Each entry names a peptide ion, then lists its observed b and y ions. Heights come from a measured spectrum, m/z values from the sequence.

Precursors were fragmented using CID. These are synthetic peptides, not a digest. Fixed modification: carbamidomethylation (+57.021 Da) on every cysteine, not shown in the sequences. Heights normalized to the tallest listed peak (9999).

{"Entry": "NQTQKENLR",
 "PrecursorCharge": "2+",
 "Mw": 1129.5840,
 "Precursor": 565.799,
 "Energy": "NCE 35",
 "mass_to_charge": [175.12, 243.11, 288.20, 344.16, 402.25, 444.75, 472.22, 508.78, 531.29, 600.31, 659.38, 729.35, 787.44, 888.49],
 "RelativeIntensity": [1111, 2778, 555, 1666, 4443, 5556, 1666, 5556, 6113, 1111, 5556, 1666, 5556, 9999],
 "assignment": ["y(1)", "b(2)", "y(2)", "b(3)", "y(3)", "y(7)^2", "b(4)", "y(8)^2", "y(4)", "b(5)", "y(5)", "b(6)", "y(6)", "y(7)"]}

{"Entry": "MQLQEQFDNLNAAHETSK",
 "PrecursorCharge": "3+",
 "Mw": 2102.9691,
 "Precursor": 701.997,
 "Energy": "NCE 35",
 "mass_to_charge": [260.11, 373.19, 429.21, 464.24, 501.25, 542.77, 600.29, 601.29, 630.29, 672.33, 673.82, 737.85, 743.37, 802.37, 857.41, 866.40, 905.42, 922.94, 986.97, 1084.54],
 "RelativeIntensity": [800, 300, 100, 100, 200, 300, 300, 300, 200, 300, 600, 600, 200, 1999, 1500, 2400, 300, 9999, 700, 200],
 "assignment": ["b(2)", "b(3)", "y(8)^2", "y(4)", "b(4)", "y(10)^2", "y(11)^2", "y(5)", "b(5)", "y(6)", "y(12)^2", "y(13)^2", "y(7)", "y(14)^2", "y(8)", "y(15)^2", "b(7)", "y(16)^2", "y(17)^2", "y(10)"]}

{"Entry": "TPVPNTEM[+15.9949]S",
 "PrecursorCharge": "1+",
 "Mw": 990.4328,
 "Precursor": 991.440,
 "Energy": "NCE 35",
 "mass_to_charge": [483.18, 509.27, 610.32, 694.27, 739.36, 793.34, 886.40, 890.39],
 "RelativeIntensity": [100, 200, 200, 9999, 800, 1500, 700, 200],
 "assignment": ["y(4)", "b(5)", "b(6)", "y(6)", "b(7)", "y(7)", "b(8)", "y(8)"]}

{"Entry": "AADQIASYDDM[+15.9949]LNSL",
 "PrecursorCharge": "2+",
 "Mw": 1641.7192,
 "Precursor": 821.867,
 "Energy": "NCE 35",
 "mass_to_charge": [258.11, 333.18, 386.17, 446.26, 499.25, 570.29, 593.30, 657.32, 708.32, 935.41, 986.41, 1050.44, 1073.45, 1144.48, 1197.47, 1257.57, 1310.56, 1424.60],
 "RelativeIntensity": [337, 337, 674, 337, 3483, 6291, 674, 3595, 1460, 1573, 5951, 786, 9999, 5617, 899, 1011, 1685, 1910],
 "assignment": ["b(3)", "y(3)", "b(4)", "y(4)", "b(5)", "b(6)", "y(5)", "b(7)", "y(6)", "b(9)", "y(8)", "b(10)", "y(9)", "y(10)", "b(11)", "y(11)", "b(12)", "b(13)"]}

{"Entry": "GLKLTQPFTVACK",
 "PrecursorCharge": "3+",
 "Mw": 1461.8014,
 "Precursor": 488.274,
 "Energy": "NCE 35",
 "mass_to_charge": [171.11, 257.17, 289.65, 299.21, 307.14, 321.20, 369.73, 378.18, 411.71, 412.29, 443.26, 475.74, 477.25, 493.79, 513.34, 526.27, 543.32, 578.30, 582.81, 641.40, 646.86, 658.86, 725.37, 822.42, 885.52],
 "RelativeIntensity": [300, 100, 600, 200, 600, 1500, 1100, 1300, 200, 9999, 3701, 300, 2199, 200, 700, 100, 900, 5400, 200, 6098, 500, 100, 400, 1899, 200],
 "assignment": ["b(2)", "b(5)^2", "y(5)^2", "b(3)", "y(2)", "b(6)^2", "b(7)^2", "y(3)", "y(7)^2", "b(4)", "b(8)^2", "y(8)^2", "y(4)", "b(9)^2", "b(5)", "y(9)^2", "b(10)^2", "y(5)", "y(10)^2", "b(6)", "y(11)^2", "b(12)^2", "y(6)", "y(7)", "b(8)"]}

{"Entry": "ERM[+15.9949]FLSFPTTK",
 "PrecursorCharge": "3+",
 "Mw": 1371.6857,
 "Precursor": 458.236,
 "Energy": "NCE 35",
 "mass_to_charge": [223.63, 290.63, 297.17, 340.68, 347.17, 390.69, 397.23, 433.19, 446.26, 563.27, 580.25, 593.33, 680.36, 693.34, 780.37],
 "RelativeIntensity": [400, 200, 400, 700, 2600, 700, 100, 300, 9999, 300, 700, 1100, 4199, 400, 100],
 "assignment": ["y(4)^2", "b(4)^2", "y(5)^2", "y(6)^2", "b(5)^2", "b(6)^2", "y(7)^2", "b(3)", "y(4)", "b(9)^2", "b(4)", "y(5)", "y(6)", "b(5)", "b(6)"]}

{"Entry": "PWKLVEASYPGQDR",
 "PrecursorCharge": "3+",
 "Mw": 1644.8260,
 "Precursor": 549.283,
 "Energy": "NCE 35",
 "mass_to_charge": [175.12, 284.14, 286.64, 368.17, 377.22, 412.23, 412.74, 418.20, 447.21, 456.25, 475.23, 511.73, 525.32, 537.78, 572.28, 624.39, 681.85, 735.34, 736.36, 753.43, 774.89, 822.37, 824.47, 893.41, 911.50, 1074.56],
 "RelativeIntensity": [100, 100, 3300, 900, 100, 400, 300, 200, 400, 400, 1100, 100, 200, 4099, 9999, 200, 200, 600, 500, 200, 400, 600, 300, 300, 400, 1000],
 "assignment": ["y(1)", "b(2)", "y(5)^2", "y(6)^2", "b(6)^2", "b(3)", "b(7)^2", "y(3)", "y(8)^2", "b(8)^2", "y(4)", "y(9)^2", "b(4)", "b(9)^2", "y(5)", "b(5)", "y(12)^2", "y(6)", "b(13)^2", "b(6)", "y(13)^2", "y(7)", "b(7)", "y(8)", "b(8)", "b(9)"]}

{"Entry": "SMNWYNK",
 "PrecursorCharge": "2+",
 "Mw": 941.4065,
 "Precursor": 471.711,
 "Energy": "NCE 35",
 "mass_to_charge": [147.11, 219.08, 261.16, 333.12, 362.67, 424.22, 428.19, 519.20, 610.30, 682.27, 724.34, 796.31],
 "RelativeIntensity": [100, 1700, 500, 400, 500, 1300, 500, 900, 1700, 400, 9999, 400],
 "assignment": ["y(1)", "b(2)", "y(2)", "b(3)", "y(5)^2", "y(3)", "y(6)^2", "b(4)", "y(4)", "b(5)", "y(5)", "b(6)"]}

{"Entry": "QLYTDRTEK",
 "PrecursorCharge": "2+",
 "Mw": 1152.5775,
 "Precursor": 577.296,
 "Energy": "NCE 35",
 "mass_to_charge": [242.15, 276.16, 375.19, 377.20, 405.21, 439.72, 456.72, 504.24, 506.26, 513.27, 533.30, 621.29, 648.33, 749.38, 777.39, 878.44, 912.44, 1007.48, 1025.53],
 "RelativeIntensity": [1551, 345, 690, 862, 2585, 172, 2413, 7240, 172, 1723, 9135, 2413, 1897, 4138, 345, 690, 9999, 2759, 1034],
 "assignment": ["b(2)", "y(2)", "y(6)^2", "y(3)", "b(3)", "b(7)^2", "y(7)^2", "b(8)^2", "b(4)", "y(8)^2", "y(4)", "b(5)", "y(5)", "y(6)", "b(6)", "b(7)", "y(7)", "b(8)", "y(8)"]}

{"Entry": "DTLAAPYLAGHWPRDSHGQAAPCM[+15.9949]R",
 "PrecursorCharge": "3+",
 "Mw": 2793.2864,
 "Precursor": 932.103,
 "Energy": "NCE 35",
 "mass_to_charge": [330.17, 401.20, 472.24, 579.24, 650.27, 721.31, 749.84, 775.40, 832.91, 842.88, 845.44, 906.39, 911.40, 916.48, 939.92, 944.96, 975.43, 1031.98, 1037.50, 1073.02, 1108.54, 1110.56, 1113.51, 1130.48, 1162.03, 1197.55, 1233.07, 1289.61, 1296.64],
 "RelativeIntensity": [200, 300, 300, 200, 100, 100, 1000, 3300, 300, 1000, 100, 300, 1800, 200, 300, 200, 900, 200, 200, 200, 400, 300, 400, 4299, 9999, 2099, 1200, 100, 300],
 "assignment": ["b(3)", "b(4)", "b(5)", "y(4)", "y(5)", "y(6)", "y(13)^2", "b(14)^2", "b(15)^2", "y(14)^2", "b(8)", "y(8)", "y(15)^2", "b(9)", "y(16)^2", "b(17)^2", "y(17)^2", "y(18)^2", "b(19)^2", "b(20)^2", "b(21)^2", "b(11)", "y(19)^2", "y(10)", "y(20)^2", "y(21)^2", "y(22)^2", "y(23)^2", "b(12)"]}

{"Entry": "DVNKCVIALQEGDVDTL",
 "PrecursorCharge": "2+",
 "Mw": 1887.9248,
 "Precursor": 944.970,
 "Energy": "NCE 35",
 "mass_to_charge": [348.18, 457.24, 562.27, 571.31, 617.27, 619.29, 664.34, 716.34, 721.85, 748.34, 771.39, 780.90, 828.90, 829.42, 837.92, 876.39, 879.42, 887.46, 900.46, 989.48, 1013.54, 1060.52, 1141.60, 1173.60, 1270.65, 1272.67, 1327.67, 1432.70, 1442.69, 1541.76, 1656.79],
 "RelativeIntensity": [100, 200, 100, 200, 500, 400, 200, 2400, 200, 2099, 700, 200, 1400, 8197, 1200, 9101, 2500, 500, 4699, 3999, 9999, 7099, 3200, 2700, 1400, 200, 300, 200, 500, 800, 200],
 "assignment": ["y(3)", "b(4)", "y(5)", "b(10)^2", "b(5)", "y(6)", "b(12)^2", "b(6)", "b(13)^2", "y(7)", "b(14)^2", "y(14)^2", "b(15)^2", "b(7)", "y(15)^2", "y(8)", "b(16)^2", "y(16)^2", "b(8)", "y(9)", "b(9)", "y(10)", "b(10)", "y(11)", "b(11)", "y(12)", "b(12)", "y(13)", "b(13)", "b(14)", "b(15)"]}